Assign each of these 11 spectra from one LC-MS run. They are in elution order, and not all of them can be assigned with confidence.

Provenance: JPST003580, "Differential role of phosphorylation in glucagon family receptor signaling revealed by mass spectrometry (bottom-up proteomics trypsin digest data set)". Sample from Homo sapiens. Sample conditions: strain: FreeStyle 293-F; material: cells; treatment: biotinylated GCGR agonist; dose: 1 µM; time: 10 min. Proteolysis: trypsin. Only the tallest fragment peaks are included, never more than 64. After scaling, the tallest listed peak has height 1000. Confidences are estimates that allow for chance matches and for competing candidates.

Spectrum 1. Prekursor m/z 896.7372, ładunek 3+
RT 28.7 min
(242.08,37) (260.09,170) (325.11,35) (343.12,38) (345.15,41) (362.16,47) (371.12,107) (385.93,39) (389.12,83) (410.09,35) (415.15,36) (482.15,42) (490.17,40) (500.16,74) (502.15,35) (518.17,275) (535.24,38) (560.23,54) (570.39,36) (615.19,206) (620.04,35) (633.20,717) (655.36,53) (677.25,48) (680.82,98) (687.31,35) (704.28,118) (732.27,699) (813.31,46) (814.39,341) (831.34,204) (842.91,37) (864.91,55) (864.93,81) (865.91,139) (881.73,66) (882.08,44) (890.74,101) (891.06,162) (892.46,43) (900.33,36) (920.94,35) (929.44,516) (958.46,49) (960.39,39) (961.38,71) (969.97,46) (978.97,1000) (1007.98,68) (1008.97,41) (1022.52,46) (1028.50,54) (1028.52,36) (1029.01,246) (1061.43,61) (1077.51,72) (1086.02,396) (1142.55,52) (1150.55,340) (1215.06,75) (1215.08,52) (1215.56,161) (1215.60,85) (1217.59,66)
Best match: (cam)-DSEEDVVETPAVSHDEHTHQEIK (prob. 0.35); other (prob. 0.65)
Peak identities: [(242.08, "b2-18"), (260.09, "b2"), (371.12, "b3-18"), (389.12, "b3"), (500.16, "b4-18"), (518.17, "b4"), (615.19, "b5-18"), (633.20, "b5"), (680.82, "y11^2+"), (704.28, "a6"), (732.27, "b6"), (814.39, "y14^2+"), (831.34, "b7"), (864.91, "y15^2+"), (890.74, "p-18^3+"), (891.06, "p-17^3+"), (892.46, "y7"), (920.94, "y16-17^2+"), (929.44, "y16^2+"), (960.39, "b8"), (969.97, "y17-18^2+"), (978.97, "y17^2+"), (1028.50, "y18^2+"), (1061.43, "b9"), (1077.51, "y19-17^2+"), (1086.02, "y19^2+"), (1150.55, "y20^2+"), (1215.06, "y21^2+"), (1215.56, "y21^2+ 13C")]

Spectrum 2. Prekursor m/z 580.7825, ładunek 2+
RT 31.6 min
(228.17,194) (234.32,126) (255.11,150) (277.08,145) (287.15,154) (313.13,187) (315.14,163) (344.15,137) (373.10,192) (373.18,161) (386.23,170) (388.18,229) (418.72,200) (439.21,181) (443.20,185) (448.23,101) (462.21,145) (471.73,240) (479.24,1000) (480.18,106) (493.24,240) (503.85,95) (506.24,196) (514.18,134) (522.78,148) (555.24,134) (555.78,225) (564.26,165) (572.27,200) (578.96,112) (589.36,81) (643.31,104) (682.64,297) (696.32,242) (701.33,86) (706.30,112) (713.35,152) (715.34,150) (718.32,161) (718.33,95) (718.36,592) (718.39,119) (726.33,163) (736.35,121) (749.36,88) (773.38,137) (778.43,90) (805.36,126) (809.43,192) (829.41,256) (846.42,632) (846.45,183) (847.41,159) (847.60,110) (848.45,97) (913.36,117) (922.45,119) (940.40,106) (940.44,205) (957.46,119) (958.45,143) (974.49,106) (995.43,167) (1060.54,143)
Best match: WQQGGRPQGF (prob. 0.70); other (prob. 0.30)
Peak identities: [(287.15, "a2"), (315.14, "b2"), (443.20, "b3"), (479.24, "y9-17^2+"), (572.27, "p-17^2+"), (696.32, "b6-17"), (701.33, "y7-17"), (713.35, "b6"), (718.36, "y7"), (829.41, "y8-17"), (846.42, "y8"), (957.46, "y9-17"), (958.45, "y9-17 13C"), (974.49, "y9")]

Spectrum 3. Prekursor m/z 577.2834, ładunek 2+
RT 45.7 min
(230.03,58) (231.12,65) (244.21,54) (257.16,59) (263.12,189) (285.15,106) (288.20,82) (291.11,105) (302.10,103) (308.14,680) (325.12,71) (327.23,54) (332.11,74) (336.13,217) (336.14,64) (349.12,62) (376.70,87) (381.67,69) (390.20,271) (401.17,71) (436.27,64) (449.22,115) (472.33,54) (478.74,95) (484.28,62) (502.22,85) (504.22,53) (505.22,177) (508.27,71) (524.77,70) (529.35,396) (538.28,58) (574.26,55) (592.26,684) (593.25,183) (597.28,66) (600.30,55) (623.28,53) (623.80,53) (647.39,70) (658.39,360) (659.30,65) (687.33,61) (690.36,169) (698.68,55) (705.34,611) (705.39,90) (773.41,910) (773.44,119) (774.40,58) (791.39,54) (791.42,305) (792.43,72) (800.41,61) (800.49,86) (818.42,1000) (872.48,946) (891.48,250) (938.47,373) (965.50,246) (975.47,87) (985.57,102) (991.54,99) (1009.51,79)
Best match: (cam)-MFILSDGEGK (prob. 0.80); M(cam)FILSDGEGK (prob. 0.10)
Localization is not certain.
Peak identities (top candidate): [(302.10, "internal-DGE"), (308.14, "a2"), (336.13, "b2"), (390.20, "y4"), (449.22, "b3"), (505.22, "y5"), (592.26, "y6"), (687.33, "y7-18"), (705.34, "y7"), (800.41, "y8-18"), (818.42, "y8"), (965.50, "y9")]

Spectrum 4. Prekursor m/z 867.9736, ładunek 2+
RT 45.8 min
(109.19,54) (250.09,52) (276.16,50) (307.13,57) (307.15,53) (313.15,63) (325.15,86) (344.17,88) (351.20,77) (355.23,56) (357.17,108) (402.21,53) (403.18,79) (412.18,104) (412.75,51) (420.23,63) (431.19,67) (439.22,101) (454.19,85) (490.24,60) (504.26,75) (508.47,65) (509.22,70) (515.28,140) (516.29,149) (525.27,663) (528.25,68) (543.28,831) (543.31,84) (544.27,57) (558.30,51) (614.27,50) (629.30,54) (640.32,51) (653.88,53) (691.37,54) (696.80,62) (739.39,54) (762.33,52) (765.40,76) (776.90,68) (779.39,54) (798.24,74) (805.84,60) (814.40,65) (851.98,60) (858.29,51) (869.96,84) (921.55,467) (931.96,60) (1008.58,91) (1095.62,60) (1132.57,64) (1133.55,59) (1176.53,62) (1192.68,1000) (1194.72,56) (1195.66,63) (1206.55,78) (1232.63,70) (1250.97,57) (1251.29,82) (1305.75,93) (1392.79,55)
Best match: PASSSLPSSPPPQLLTR (prob. 0.90)
Chemical formula: C76H127N21O25 | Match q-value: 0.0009
Peak identities: [(276.16, "y2"), (325.15, "b4-18"), (355.23, "internal-QLL"), (412.18, "b5-18"), (420.23, "internal-PPPQ"), (515.28, "a6"), (525.27, "b6-18"), (543.28, "b6"), (640.32, "b7"), (814.40, "b9"), (921.55, "y8"), (1008.58, "y9"), (1095.62, "y10"), (1192.68, "y11"), (1305.75, "y12"), (1392.79, "y13")]

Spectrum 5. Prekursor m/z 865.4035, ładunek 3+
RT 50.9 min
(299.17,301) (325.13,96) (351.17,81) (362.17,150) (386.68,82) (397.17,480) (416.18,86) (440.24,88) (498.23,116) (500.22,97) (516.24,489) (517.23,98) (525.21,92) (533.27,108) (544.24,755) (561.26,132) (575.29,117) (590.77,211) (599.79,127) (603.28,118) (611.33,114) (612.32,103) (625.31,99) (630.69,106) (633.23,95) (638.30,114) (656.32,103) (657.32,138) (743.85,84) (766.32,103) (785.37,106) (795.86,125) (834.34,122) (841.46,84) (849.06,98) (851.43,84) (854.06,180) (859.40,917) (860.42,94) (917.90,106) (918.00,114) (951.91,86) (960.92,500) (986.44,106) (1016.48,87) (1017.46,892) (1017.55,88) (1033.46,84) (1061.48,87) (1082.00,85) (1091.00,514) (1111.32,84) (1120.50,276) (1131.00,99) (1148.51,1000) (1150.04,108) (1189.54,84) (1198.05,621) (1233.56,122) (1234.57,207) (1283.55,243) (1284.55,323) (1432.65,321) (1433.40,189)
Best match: QAVDFLSNEGHIYSTVDDDH(cam)FK (prob. 0.55); QAVDFLSNEGHIYSTVDDD(cam)HFK (prob. 0.10); other (prob. 0.35)
Localization is not certain.
Peak identities (top candidate): [(299.17, "b3"), (397.17, "b4-17"), (517.23, "y8^2+"), (544.24, "b5-17"), (561.26, "b5"), (590.77, "b11-18^2+"), (599.79, "b11^2+"), (603.28, "y4"), (656.32, "b12^2+"), (657.32, "b6-17"), (795.86, "y13^2+"), (859.40, "p-18^3+"), (951.91, "y16-18^2+"), (960.92, "y16^2+"), (986.44, "b9-18"), (1017.46, "y17^2+"), (1033.46, "y8"), (1061.48, "b10"), (1082.00, "y18-18^2+"), (1091.00, "y18^2+"), (1120.50, "y9"), (1148.51, "y19^2+"), (1189.54, "y20-17^2+"), (1198.05, "y20^2+"), (1233.56, "y21^2+"), (1283.55, "y10"), (1284.55, "y10 13C")]

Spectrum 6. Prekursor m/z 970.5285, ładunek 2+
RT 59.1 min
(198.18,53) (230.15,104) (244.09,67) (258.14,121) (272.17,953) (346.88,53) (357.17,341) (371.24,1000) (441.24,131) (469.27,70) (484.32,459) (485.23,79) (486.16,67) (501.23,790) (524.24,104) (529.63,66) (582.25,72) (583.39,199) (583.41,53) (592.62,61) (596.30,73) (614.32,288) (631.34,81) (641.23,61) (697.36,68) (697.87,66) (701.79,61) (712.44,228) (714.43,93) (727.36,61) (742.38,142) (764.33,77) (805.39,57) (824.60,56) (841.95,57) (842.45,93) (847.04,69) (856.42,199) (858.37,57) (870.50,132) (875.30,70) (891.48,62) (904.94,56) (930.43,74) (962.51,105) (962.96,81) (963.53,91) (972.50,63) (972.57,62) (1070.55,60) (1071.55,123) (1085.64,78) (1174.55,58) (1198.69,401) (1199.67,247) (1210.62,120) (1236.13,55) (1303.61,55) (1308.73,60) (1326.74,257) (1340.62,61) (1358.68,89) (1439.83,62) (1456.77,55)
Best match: (cam)-TVNELQNLTSAEVIVPR (prob. 0.85); other (prob. 0.15)
Chemical formula: C83H142N24O29 | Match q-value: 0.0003
Peak identities: [(230.15, "a2"), (244.09, "internal-NE"), (258.14, "b2"), (272.17, "y2"), (357.17, "internal-NEL"), (371.24, "y3"), (484.32, "y4"), (485.23, "internal-NELQ"), (501.23, "b4"), (583.39, "y5"), (596.30, "b5-18"), (614.32, "b5"), (712.44, "y6"), (742.38, "b6"), (841.95, "y15^2+"), (842.45, "y15^2+ 13C"), (856.42, "b7"), (870.50, "y8"), (891.48, "y16^2+"), (1070.55, "b9"), (1198.69, "y11"), (1210.62, "b11-18"), (1308.73, "y12-18"), (1326.74, "y12"), (1340.62, "b12-17"), (1439.83, "y13")]

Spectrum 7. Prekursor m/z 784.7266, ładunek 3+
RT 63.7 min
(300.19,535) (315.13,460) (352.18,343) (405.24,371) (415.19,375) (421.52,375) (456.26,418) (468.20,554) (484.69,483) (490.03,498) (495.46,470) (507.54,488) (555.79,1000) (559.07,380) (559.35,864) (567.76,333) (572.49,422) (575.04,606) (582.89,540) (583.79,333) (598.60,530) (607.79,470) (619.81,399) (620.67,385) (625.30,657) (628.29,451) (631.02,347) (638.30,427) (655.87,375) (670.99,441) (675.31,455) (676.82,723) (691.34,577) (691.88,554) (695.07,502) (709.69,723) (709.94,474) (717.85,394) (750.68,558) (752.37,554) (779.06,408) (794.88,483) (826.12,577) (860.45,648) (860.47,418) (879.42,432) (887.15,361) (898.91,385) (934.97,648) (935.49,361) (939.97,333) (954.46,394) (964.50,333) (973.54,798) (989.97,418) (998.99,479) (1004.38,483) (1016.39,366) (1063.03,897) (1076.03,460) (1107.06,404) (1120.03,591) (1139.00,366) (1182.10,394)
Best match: LNEQYEH(cam)ASIHLWDLLEGK (prob. 0.20); (cam)-LNEQYEHASIHLWDLLEGK (prob. 0.10); other (prob. 0.70)
Localization is not certain.
Peak identities (top candidate): [(555.79, "y9^2+"), (559.35, "y5"), (655.87, "y11^2+"), (779.06, "p-17^3+"), (860.45, "y7"), (973.54, "y8"), (1063.03, "y17^2+"), (1120.03, "y18^2+")]

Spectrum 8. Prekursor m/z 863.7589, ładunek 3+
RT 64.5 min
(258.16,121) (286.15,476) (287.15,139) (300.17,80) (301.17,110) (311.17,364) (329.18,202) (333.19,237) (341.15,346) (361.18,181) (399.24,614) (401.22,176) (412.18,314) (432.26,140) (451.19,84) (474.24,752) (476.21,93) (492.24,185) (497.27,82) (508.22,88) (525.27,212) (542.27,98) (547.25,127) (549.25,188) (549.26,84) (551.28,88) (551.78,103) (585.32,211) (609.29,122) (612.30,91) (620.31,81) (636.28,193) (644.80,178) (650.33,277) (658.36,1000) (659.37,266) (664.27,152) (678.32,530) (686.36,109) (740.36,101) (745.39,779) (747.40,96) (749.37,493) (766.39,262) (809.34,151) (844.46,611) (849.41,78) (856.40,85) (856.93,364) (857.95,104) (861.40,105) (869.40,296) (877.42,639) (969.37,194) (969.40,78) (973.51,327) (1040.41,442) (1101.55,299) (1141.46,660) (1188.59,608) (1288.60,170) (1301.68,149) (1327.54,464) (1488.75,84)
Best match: (cam)-LASYWAQPQDALSQEVSPEVWK (prob. 0.75); other (prob. 0.25)
Peak identities: [(286.15, "internal-VW"), (311.17, "b3-18"), (329.18, "b3"), (333.19, "y2"), (341.15, "internal-PQD"), (412.18, "internal-PQDA"), (432.26, "y3"), (474.24, "b4-18"), (492.24, "b4"), (508.22, "internal-ASYW"), (525.27, "internal-PQDAL"), (542.27, "y9-18^2+"), (549.25, "internal-YWAQ"), (551.28, "y9^2+"), (551.78, "y9^2+ 13C"), (612.30, "internal-PQDALS"), (650.33, "a5"), (658.36, "y5"), (678.32, "b5"), (745.39, "y6"), (749.37, "b6"), (844.46, "y7"), (856.93, "y15^2+"), (877.42, "b7"), (973.51, "y8"), (1101.55, "y9"), (1188.59, "y10"), (1288.60, "b11"), (1301.68, "y11")]

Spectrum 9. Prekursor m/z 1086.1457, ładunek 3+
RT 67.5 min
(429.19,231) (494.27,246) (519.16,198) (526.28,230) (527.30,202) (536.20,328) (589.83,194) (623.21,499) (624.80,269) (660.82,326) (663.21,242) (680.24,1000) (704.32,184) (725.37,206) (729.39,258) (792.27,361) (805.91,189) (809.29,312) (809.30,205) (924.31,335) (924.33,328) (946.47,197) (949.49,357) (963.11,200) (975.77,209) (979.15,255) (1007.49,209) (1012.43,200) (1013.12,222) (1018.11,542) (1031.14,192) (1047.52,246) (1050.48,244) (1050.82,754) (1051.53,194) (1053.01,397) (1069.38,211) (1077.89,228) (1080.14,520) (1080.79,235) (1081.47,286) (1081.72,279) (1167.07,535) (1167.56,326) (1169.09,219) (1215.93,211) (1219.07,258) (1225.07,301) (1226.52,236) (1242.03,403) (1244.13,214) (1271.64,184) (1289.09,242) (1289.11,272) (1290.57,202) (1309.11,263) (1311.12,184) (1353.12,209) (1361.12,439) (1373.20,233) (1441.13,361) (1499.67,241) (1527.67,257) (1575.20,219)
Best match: TLLSETETATSNALSGYHVEDLDEGSC(cam)NGW (prob. 0.90)
Chemical formula: C136H206N36O55S | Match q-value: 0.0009 | Specificity: one end was not made by the enzyme
Peak identities: [(519.16, "y4-17"), (526.28, "b5-18"), (536.20, "y4"), (623.21, "y5"), (663.21, "y6-17"), (680.24, "y6"), (792.27, "y7-17"), (809.29, "y7"), (924.31, "y8"), (946.47, "b9"), (1047.52, "b10"), (1053.01, "b20^2+"), (1080.14, "p-18^3+"), (1167.07, "b22^2+"), (1242.03, "y23^2+"), (1289.09, "b24^2+"), (1309.11, "b25-17^2+"), (1361.12, "b26^2+"), (1441.13, "b27^2+")]

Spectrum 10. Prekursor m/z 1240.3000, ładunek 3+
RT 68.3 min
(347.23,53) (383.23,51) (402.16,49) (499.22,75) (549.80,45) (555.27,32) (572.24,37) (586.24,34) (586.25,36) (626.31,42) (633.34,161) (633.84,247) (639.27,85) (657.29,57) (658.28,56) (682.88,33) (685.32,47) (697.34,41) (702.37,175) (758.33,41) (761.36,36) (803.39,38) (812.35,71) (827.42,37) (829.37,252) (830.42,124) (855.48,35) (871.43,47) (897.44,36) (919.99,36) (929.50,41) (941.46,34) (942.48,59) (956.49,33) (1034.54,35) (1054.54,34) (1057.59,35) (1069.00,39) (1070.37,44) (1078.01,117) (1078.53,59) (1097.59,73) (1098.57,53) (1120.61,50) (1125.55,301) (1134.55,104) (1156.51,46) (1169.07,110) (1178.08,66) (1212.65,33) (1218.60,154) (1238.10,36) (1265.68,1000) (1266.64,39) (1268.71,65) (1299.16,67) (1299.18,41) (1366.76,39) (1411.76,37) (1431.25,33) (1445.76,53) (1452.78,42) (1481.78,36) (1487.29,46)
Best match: (cam)-GDTPASATAPTEAAQIISAAGDTLSVPAPAVQPEESLK (prob. 0.40); other (prob. 0.60)
Peak identities: [(347.23, "y3"), (499.22, "b5"), (586.24, "b6"), (633.34, "y12^2+"), (633.84, "y12^2+ 13C"), (639.27, "b7-18"), (657.29, "b7"), (682.88, "y13^2+"), (702.37, "y6"), (758.33, "b8"), (829.37, "b9"), (830.42, "y7"), (929.50, "y8"), (1097.59, "y10"), (1156.51, "b12"), (1265.68, "y12"), (1445.76, "y29^2+")]

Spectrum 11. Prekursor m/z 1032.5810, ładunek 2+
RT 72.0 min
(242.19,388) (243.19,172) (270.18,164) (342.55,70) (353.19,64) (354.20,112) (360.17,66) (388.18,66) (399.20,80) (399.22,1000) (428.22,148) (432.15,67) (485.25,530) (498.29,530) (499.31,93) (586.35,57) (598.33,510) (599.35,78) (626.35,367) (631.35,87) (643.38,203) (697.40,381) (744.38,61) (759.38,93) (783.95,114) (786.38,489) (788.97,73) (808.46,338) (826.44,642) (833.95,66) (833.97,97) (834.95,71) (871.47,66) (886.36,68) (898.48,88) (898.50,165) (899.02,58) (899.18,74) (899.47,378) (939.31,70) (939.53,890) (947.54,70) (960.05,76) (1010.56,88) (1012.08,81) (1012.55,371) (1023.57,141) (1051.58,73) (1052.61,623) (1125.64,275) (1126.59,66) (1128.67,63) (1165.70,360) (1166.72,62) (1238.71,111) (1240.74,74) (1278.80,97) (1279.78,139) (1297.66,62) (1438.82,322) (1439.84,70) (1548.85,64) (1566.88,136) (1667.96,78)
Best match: (cam)-LVEVQC(cam)LLLLEVLGGSHK (prob. 0.90)
Chemical formula: C92H158N24O27S | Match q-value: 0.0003
Peak identities: [(242.19, "a2"), (270.18, "b2"), (353.19, "y3-18"), (399.22, "b3"), (428.22, "y4"), (485.25, "y5"), (498.29, "b4"), (598.33, "y6"), (626.35, "b5"), (697.40, "y7"), (783.95, "y14^2+"), (786.38, "b6"), (826.44, "y8"), (871.47, "a7"), (899.47, "b7"), (939.53, "y9"), (947.54, "y17^2+"), (1012.55, "b8"), (1023.57, "p-18^2+"), (1052.61, "y10"), (1125.64, "b9"), (1165.70, "y11"), (1238.71, "b10"), (1278.80, "y12"), (1438.82, "y13"), (1548.85, "y14-18"), (1566.88, "y14")]